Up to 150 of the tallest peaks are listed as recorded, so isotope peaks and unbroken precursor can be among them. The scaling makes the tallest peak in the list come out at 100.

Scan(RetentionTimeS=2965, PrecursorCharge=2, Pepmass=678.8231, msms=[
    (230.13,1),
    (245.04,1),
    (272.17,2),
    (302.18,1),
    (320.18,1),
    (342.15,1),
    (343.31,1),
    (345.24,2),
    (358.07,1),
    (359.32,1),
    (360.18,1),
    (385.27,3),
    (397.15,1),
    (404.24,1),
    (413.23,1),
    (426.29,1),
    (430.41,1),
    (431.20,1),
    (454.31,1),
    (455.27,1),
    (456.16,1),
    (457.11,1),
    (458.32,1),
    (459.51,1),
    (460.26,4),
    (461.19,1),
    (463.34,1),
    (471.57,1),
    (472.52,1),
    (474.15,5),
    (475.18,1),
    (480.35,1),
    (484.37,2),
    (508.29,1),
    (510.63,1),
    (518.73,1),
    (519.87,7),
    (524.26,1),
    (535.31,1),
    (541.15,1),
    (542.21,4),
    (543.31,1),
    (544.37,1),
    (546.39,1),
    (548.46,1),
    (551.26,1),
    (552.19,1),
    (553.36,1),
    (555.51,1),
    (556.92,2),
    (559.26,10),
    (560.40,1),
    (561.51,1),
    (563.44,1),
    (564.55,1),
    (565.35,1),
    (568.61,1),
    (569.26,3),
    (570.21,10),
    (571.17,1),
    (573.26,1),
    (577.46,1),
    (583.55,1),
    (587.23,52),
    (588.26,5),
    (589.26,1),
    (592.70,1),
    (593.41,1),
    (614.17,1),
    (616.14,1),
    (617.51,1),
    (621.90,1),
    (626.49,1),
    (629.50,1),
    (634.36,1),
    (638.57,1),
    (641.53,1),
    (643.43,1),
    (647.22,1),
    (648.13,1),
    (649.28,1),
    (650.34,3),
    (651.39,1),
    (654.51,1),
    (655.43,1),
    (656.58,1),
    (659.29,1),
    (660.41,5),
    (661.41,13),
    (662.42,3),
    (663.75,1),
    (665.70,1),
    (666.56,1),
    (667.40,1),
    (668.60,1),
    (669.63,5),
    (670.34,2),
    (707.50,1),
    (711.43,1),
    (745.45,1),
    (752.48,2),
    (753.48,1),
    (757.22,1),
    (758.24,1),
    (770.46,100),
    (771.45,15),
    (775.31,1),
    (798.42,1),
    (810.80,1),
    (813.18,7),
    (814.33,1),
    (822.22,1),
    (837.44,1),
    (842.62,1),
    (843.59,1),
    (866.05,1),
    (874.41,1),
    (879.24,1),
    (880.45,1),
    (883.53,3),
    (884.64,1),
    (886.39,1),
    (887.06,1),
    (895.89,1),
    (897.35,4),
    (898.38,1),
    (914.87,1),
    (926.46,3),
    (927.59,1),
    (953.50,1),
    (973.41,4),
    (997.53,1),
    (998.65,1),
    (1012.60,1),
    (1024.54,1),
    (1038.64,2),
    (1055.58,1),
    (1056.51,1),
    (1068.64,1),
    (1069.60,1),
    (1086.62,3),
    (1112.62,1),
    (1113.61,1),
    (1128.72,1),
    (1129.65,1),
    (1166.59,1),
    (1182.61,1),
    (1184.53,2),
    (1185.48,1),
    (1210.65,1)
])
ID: DEDNIPNVN[Deamidated]GIR - secure
Modified residues: deamidation on N9 | Theoretical neutral mass: 1355.6317 Da | Mass error: -0.1 ppm | Intensity explained: 60% | Backbone bonds with an ion: 4 of 11 | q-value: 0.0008 | From protein: non-reducing end alpha-L-arabinofuranosidase (SAMN02745229_01022, A0A1M5WEP8) | Measured neutral mass: 1355.632 Da
Fragment assignments: 345.24 y3, 460.26 y4, 461.19 y4 13C, 474.15 b4, 475.18 b4 13C, 542.21 y5-NH3, 543.31 y5-NH3 13C, 559.26 y5 or a5, 569.26 b5-H2O, 570.21 b5-NH3, 571.17 b5-NH3 13C, 587.23 b5, 588.26 b5 13C, 770.46 y7, 771.45 y7 13C, 883.53 y8, 884.64 y8 13C, 897.35 b8, 898.38 b8 13C

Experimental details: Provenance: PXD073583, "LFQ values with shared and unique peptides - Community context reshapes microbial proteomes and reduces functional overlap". The sample: medium: YCFA medium. enzyme=trypsin. Ion dissociation was performed by CID. Fragment masses are of low resolution, good to about 0.5 m/z.